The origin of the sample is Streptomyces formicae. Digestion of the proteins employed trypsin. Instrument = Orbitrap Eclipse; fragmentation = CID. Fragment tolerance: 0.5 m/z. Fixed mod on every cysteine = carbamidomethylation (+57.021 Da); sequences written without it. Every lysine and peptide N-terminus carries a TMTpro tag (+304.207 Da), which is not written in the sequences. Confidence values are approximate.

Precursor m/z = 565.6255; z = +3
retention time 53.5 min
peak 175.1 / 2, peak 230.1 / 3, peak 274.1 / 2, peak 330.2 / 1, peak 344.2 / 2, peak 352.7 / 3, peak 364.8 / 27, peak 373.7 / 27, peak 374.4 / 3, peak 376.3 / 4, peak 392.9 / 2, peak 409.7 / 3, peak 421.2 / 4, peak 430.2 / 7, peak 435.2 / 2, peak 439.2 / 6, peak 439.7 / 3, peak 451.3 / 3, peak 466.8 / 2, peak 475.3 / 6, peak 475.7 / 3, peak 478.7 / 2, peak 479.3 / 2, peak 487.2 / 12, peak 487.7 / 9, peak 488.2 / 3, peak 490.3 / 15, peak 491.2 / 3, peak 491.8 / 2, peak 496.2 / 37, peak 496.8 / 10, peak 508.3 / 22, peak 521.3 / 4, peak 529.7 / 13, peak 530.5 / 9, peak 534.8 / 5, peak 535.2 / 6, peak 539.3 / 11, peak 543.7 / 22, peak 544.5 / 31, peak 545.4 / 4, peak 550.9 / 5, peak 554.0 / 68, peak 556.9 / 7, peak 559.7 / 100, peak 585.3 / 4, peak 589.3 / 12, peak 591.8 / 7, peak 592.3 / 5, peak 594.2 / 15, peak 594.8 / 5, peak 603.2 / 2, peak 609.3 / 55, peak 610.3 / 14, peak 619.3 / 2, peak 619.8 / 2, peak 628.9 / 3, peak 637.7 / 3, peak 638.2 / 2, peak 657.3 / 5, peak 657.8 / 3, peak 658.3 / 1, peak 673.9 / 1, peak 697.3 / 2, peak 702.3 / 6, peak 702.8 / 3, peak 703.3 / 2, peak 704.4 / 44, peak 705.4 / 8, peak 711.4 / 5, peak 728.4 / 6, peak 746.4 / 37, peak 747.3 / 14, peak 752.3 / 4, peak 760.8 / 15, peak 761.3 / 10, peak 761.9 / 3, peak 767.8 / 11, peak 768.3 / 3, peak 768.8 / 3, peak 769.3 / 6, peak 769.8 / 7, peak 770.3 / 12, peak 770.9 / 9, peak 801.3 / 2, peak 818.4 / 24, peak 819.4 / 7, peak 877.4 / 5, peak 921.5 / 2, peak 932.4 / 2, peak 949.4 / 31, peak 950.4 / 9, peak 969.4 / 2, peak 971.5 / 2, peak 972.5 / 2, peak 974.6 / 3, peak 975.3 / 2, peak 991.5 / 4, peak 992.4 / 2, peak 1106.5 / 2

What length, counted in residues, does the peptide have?
12 residues in total.

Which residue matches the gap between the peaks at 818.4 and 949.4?
The interval measures 131.0 and matches methionine (M), residue mass 131.0.

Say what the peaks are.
[(175.1, "y1 +R"), (421.2, "y3 +FV"), (508.3, "y4 +S"), (609.3, "y5 +T"), (746.4, "y6 +H"), (373.7, "y6(2+)"), (877.4, "y7 +M"), (439.2, "y7(2+)"), (991.5, "y8 +N"), (496.2, "y8(2+)"), (1106.5, "y9 +D"), (554.0, "y9(2+)"), (376.3, "b1 +A"), (490.3, "b2 +N"), (589.3, "b3 +V"), (704.4, "b4 +D"), (818.4, "b5 +N"), (949.4, "b6 +M"), (475.3, "b6(2+)"), (543.7, "b7(2+) +H"), (711.4, "b10(2+) +TSF"), (760.8, "b11(2+) +V"), (592.3, "y5-17"), (728.4, "y6-18"), (364.8, "y6-18(2+)"), (487.2, "y8-18(2+)"), (594.2, "b8(2+) or y10-18(2+)"), (559.7, "precursor-18(3+)"), (610.3, "y5 M+1"), (705.4, "b4 M+1"), (747.3, "y6 M+1"), (819.4, "b5 M+1"), (950.4, "b6 M+1"), (992.4, "y8 M+1")]

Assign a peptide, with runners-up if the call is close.
ANVDNMHTSFVR (confidence 0.99)

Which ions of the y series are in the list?
y1, y3, y4, y5, y6, y7, y8 and y9.